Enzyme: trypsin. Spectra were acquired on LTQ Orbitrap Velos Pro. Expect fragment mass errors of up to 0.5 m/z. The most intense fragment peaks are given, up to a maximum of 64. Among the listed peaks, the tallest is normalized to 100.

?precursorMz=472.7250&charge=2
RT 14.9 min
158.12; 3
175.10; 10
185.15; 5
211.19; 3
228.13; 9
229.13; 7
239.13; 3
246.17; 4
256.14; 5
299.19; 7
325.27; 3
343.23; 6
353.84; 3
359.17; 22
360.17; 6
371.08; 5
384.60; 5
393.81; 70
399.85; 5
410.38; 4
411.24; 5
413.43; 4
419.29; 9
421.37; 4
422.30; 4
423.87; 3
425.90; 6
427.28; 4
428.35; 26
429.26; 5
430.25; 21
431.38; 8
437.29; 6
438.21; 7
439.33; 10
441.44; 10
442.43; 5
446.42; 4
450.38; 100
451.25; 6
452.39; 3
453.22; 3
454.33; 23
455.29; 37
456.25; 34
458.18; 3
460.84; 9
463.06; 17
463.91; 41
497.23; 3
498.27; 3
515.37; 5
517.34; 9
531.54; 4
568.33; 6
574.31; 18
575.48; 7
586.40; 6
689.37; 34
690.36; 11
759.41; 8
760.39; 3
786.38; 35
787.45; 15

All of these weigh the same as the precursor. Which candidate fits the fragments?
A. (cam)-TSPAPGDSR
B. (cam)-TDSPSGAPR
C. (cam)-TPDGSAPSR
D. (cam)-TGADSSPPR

Option C, (cam)-TPDGSAPSR.

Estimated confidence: 0.90
Interpreted peaks: 158.12 y1-NH3; 175.10 y1; 228.13 a2; 256.14 b2; 343.23 a3; 359.17 y3; 360.17 y3 13C; 371.08 b3; 393.81 y8++; 430.25 y4; 431.38 y4 13C; 463.91 prec-H2O++; 497.23 b5-H2O; 517.34 y5; 568.33 b6-H2O; 574.31 y6; 575.48 y6 13C; 586.40 b6; 689.37 y7; 690.36 y7 13C; 786.38 y8; 787.45 y8 13C